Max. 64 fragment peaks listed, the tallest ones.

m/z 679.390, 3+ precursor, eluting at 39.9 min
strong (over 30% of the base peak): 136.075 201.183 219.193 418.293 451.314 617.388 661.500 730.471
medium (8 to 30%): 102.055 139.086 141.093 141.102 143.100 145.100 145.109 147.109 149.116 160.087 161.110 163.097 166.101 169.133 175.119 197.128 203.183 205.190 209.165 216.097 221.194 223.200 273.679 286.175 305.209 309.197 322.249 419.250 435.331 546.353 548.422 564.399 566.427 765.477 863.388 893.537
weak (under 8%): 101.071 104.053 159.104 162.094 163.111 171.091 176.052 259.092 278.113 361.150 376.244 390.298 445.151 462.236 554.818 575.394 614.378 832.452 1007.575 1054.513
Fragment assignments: 451.314: y1, 564.399: y2, 765.477: y4, 418.293: b1, 546.353: b2, 617.388: b3, 730.471: b4, 893.537: b5, 1007.575: b6, 390.298: a1, 101.071: immonium Q, 136.075: immonium Y, 305.209: tag ion
Assignment: [+304.2054]-LQAIYNTYSNIK[+304.2054], probability 0.99
Modifications: an iTRAQ 8-plex tag on the N-terminus and an iTRAQ 8-plex tag on K12
Formula: C79[13C]14H150N22[15N]2O26
Calculated monoisotopic mass: 2035.1563 Da
Explained intensity: 35%
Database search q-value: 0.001
Protein's organism: Microcystis aeruginosa
Stretches of unproven order: T7-Y8, S9-N10

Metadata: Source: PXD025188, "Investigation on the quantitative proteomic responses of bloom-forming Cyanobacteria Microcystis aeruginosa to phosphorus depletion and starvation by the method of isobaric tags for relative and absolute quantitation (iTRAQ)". The sample was taken from Microcystis aeruginosa. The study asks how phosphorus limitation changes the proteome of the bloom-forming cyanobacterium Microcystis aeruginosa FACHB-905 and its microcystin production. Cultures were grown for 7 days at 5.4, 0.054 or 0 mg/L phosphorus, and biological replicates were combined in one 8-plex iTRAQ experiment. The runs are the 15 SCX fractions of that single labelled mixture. Conditions of this sample: strain: FACHB-905; material: cells; medium: BG-11 with varied phosphorus; time: 7 days; mixed conditions: phosphorus 5.4 mg/L (2 replicates), 0.054 mg/L (3 replicates), 0 mg/L (3 replicates); fraction: SCX fraction 6. Digest: trypsin. The spectra come from Q Exactive HF, and fragmentation was by HCD.